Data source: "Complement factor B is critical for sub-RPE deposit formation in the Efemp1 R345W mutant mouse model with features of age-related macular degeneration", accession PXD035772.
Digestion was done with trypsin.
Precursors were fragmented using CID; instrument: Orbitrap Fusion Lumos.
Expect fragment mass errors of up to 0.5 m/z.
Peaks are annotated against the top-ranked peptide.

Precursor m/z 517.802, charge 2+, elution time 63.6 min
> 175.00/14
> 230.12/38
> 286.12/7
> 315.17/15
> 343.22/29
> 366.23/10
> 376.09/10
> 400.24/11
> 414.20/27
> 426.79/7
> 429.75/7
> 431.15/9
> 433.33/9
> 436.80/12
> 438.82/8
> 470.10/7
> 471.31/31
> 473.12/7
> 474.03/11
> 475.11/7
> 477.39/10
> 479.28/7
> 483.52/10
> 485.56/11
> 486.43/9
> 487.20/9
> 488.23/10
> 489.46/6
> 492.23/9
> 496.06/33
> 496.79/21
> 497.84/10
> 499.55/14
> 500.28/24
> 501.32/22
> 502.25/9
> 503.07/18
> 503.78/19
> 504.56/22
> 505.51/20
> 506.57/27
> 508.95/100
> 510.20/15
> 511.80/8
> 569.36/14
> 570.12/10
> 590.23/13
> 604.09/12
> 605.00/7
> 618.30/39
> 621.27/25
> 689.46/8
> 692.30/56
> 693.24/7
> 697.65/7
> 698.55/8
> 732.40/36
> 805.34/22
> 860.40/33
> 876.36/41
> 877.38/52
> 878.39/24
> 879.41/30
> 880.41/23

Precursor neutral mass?
From (m/z − 1.00728) × 2 we get 1033.589 Da.

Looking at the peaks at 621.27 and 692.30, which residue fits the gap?
Delta = 71.03; match: alanine (A) (residue mass 71.04).

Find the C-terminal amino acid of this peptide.
Arginine (R)

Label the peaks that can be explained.
| m/z | ion |
|---|---|
| 175.00 | y1 +R |
| 621.27 | y5 |
| 692.30 | y6 +A |
| 343.22 | b1 +[TMT6plex]-L |
| 414.20 | b2 +A |
| 471.31 | b3 +G |
| 618.30 | b4 +F |
| 732.40 | b5 +N |
| 860.40 | b6 +Q |
| 286.12 | y2-NH3 |
| 315.17 | a1 |
| 508.95 | p-H2O++ |
| 693.24 | y6 M+1 |

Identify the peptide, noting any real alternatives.
[TMT6plex]-LAGFNQR (confident)

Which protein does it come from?
Utrophin (Utrn, E9Q6R7), residues 2058 to 2064.

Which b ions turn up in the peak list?
b1, b2, b3, b4, b5 and b6.

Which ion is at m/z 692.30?
mz=692.30; ion=y6; description=the last 6 residues (AGFNQR), charge 1+

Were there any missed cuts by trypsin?
There are none.